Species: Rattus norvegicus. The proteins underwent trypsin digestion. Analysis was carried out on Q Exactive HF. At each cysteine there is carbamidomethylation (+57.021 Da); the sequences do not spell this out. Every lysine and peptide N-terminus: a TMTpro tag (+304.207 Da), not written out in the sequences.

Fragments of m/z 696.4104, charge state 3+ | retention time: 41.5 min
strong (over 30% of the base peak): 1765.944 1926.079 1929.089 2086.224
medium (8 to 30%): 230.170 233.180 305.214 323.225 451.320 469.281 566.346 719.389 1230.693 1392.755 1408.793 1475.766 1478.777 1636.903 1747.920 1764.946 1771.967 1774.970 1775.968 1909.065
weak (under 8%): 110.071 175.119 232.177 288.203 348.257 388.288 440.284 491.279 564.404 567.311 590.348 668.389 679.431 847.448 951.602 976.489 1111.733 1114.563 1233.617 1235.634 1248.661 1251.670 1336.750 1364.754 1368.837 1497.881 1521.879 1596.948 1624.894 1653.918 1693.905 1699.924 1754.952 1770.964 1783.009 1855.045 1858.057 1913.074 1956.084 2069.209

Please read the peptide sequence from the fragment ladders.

A precursor at m/z 696.4104 with charge 3+ means a neutral mass of 2086.209 Da.

y ions in order from the C-terminus, measured from water plus a proton (19.018):
y1 451.320: +432.302 = K(+304.21)
y2 566.346: +115.026 = D
y3 679.431: +113.085 = L/I
y4 1111.733: +432.302 = K(+304.21)
y6 1368.837: +257.104 = a gap that could be A + W, or E + Q
y7 1497.881: +129.044 = E
y8 1596.948: +99.067 = V
Subtract the last y ion from the whole peptide (MH+): 490.27 = a gap that could be W, or A + D, or E + G, after taking off the terminal +304.21

b series (read from the N-terminus; start 1.007, a proton):
b 491.279: +490.272 = a gap that could be W, or A + D, or E + G, after taking off the terminal +304.21
b 590.348: +99.069 = V
b 719.389: +129.041 = E
b 847.448: +128.059 = Q
b 976.489: +129.041 = E
b 1408.793: +432.304 = K(+304.21)
b 1521.879: +113.086 = L/I
b 1636.903: +115.024 = D
Taking water and the last b ion from MH+ leaves 432.30 = K(+304.21)

So far the sequence reads [gap 490.272]VEQEKLDK, with masses in place of the unread parts. I and L are not distinguished.

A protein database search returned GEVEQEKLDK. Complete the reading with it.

- [+304.2071]-GE: calculated 490.271, observed 490.272
Calculated mass 2086.209 Da; observed 2086.209 Da.

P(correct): 0.99
Annotation: 451.32 is y1; 1636.90 is b9; 305.21 is cleaved tag; 1408.79 is b7; 566.35 is y2; 719.39 is b4; 679.43 is y3; 976.49 is b6; 491.28 is b2; 1111.73 is y4; 847.45 is b5; 590.35 is b3; 1521.88 is b8; 1368.84 is y6; 1596.95 is y8; 1497.88 is y7